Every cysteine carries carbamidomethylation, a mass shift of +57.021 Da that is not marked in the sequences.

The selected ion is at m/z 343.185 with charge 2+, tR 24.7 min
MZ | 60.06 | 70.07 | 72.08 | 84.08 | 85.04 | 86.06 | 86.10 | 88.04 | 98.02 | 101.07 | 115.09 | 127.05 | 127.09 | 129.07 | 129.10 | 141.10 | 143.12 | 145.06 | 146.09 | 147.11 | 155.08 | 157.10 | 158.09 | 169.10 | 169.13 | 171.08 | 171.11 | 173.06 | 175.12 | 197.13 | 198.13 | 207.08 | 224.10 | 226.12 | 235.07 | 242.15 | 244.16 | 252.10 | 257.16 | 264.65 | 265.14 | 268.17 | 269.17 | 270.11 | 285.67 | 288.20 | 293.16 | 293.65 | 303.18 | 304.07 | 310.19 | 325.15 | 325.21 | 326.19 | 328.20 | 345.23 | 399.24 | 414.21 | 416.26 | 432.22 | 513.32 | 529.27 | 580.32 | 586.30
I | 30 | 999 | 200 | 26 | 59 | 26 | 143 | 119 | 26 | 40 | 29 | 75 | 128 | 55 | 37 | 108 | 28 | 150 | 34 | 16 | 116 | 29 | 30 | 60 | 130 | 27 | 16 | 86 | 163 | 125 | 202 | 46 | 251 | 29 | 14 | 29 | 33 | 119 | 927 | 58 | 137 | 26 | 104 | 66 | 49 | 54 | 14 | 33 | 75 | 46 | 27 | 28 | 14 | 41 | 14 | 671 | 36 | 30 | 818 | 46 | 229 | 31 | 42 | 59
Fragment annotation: 175.12 (y1); 288.20 (y2); 345.23 (y3); 416.26 (y4); 513.32 (y5); 257.16 (y5²⁺); 285.67 (y6²⁺); 173.06 (b2); 270.11 (b3); 158.09 (y1-NH3); 328.20 (y3-NH3); 399.24 (y4-NH3); 252.10 (b3-H2O); 88.04 (a1); 145.06 (a2); 101.07 (internal AG-CO); 127.09 (internal GP-CO); 129.07 (internal AG); 141.10 (internal PA-CO); 143.12 (internal GI-CO); 155.08 (internal GP); 169.10 (internal PA); 171.11 (internal GI); 226.12 (internal GPA); 242.15 (internal AGI); 70.07 (Imm-P); 86.10 (Imm-L/I)
ID: DGPAGIR - uncertain, 50%; DGPAGLR - uncertain, 50%
Neutral mass: 684.355 Da

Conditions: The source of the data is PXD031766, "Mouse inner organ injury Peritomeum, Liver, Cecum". Sample source (organism): Mus musculus. Recorded for this sample: strain: C57BL/6J; genotype: wild type; material: peritoneum; site: original labeled patch; treatment: surface matrix labeling with NHS-biotin and distant injury; time: 24 hours post injury; extract: streptavidin pulldown of biotin-labeled matrix. Enzymatic digestion was performed using trypsin. MS/MS on Q Exactive HF, fragmentation by HCD.